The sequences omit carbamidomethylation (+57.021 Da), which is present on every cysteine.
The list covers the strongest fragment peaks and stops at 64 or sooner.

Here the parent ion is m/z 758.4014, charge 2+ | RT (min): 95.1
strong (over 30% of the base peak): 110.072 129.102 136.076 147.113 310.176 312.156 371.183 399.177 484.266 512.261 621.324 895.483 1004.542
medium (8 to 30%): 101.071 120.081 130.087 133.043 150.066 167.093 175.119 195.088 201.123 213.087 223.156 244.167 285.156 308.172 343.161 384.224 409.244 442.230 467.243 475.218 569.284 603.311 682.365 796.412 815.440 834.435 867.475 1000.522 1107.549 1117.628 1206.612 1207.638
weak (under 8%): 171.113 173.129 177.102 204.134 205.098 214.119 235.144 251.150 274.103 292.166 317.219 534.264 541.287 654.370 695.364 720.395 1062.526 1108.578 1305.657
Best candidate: GFGHIGINVPDVYK (0.99)
Mods: none
Formula: C71H106N18O19
Mass error: +0.1 ppm
Source protein: lactoylglutathione lyase (DPMN_102025, A0A9D4RA83)
Location: 119-132
Order not shown by the fragments: G1-F2, G3-H4, P10-D11
Peak identities:
y5 621.324
b4 399.177
a4 371.183
y9 1004.542
y2 310.176
imm(H) 110.072
a5 484.266
b9 895.483
b5 512.261
y1-H2O 129.102
y1 147.113
imm(Y) 136.076
VPD internal 312.156
PD internal 213.087
y10 1117.628
GH internal 195.088
y3 409.244
y1-NH3 130.087
imm(F) 120.081
GH-CO internal 167.093
b6 569.284
b8 796.412
GIN internal 285.156
b7 682.365
y7 834.435
b11 1107.549
GHI internal 308.172
y5-H2O 603.311
b12 1206.612
GINV internal 384.224
PDVY internal 475.218
HI-CO internal 223.156
a2 177.102
a6 541.287
IG internal 171.113
a7 654.370
y6 720.395
b2 205.098
HI internal 251.150
NV internal 214.119
y2-H2O 292.166

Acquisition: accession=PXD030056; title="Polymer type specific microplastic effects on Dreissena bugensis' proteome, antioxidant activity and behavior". The sample comes from Dreissena rostriformis bugensis. Sample details: material: digestive gland. Proteins were proteolysed with trypsin. Measurements were performed with Q Exactive HF-X as the instrument.